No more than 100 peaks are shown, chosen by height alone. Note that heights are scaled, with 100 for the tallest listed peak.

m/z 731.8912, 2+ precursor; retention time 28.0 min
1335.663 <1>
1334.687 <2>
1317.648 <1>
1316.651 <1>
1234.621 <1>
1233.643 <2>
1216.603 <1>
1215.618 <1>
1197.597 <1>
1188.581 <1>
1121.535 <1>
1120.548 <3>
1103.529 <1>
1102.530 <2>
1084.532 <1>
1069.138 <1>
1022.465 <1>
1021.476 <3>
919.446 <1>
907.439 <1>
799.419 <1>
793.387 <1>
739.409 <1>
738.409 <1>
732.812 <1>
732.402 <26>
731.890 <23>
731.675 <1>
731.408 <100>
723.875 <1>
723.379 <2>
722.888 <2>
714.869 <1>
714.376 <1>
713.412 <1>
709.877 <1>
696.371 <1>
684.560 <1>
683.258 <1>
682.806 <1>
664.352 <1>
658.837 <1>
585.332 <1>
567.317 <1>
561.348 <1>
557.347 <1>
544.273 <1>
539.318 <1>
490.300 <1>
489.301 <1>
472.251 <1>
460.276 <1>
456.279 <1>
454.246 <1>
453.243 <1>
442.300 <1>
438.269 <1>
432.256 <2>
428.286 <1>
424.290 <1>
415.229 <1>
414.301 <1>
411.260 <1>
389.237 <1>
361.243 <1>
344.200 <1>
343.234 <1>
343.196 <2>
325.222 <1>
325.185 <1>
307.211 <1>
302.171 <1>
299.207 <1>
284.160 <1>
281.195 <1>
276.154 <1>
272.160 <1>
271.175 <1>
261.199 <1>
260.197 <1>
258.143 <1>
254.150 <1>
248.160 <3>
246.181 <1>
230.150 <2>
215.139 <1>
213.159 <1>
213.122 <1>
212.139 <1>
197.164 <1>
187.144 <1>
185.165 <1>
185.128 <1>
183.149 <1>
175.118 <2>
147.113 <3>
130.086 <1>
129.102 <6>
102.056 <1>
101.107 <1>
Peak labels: 101.107 is a1; 102.056 is Imm-E; 129.102 is y1-H2O; 130.086 is y1-NH3; 147.113 is y1; 185.165 is internal-IV-CO; 187.144 is internal-TI-CO; 212.139 is b2-H2O; 213.122 is b2-NH3; 213.159 is internal-IV; 215.139 is internal-TI; 230.150 is b2; 248.160 is y2; 325.222 is b3-H2O; 343.234 is b3; 361.243 is y3; 424.290 is b4-H2O; 442.300 is b4; 539.318 is b5-NH3; 658.837 is b12++; 664.352 is y6; 722.888 is precursor-H2O++; 723.379 is precursor-NH3++; 723.875 is precursor-NH3++ isotope; 731.890 is precursor++; 793.387 is y7; 799.419 is b7; 907.439 is y8; 1021.476 is y9; 1084.532 is b10-H2O; 1102.530 is b10; 1103.529 is b10 isotope; 1120.548 is y10; 1197.597 is b11-H2O; 1215.618 is b11; 1216.603 is y11-NH3; 1233.643 is y11; 1316.651 is b12; 1317.648 is b12 isotope; 1334.687 is y12
Best candidate: KTIVNNESSEITK, probability 99%
Mods: none; Formula: C61H107N17O24; Precursor mass error: +0.2 ppm; Explained intensity: 29%; Bonds covered: 10 of 12; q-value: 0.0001; Protein: GST C-terminal domain-containing protein (AXG93_369s1470, A0A176VTV8); Species: Marchantia polymorpha; Neutral mass: 1461.768 Da; Residues the ladder does not order: S8-E10

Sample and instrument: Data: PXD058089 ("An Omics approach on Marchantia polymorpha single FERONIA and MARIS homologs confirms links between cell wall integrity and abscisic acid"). Sample from Marchantia polymorpha. Conditions of this sample: run type: fraction series; material: thallus with rhizoids; pooled conditions: Tak-1, Tak-2, Mpfer-1, Mpmri-1; extract: strong cation exchange fractionation; fraction: SCX fraction 7. Protease for the digest: trypsin. Fragmentation was carried out by HCD, with Q Exactive Plus as the instrument.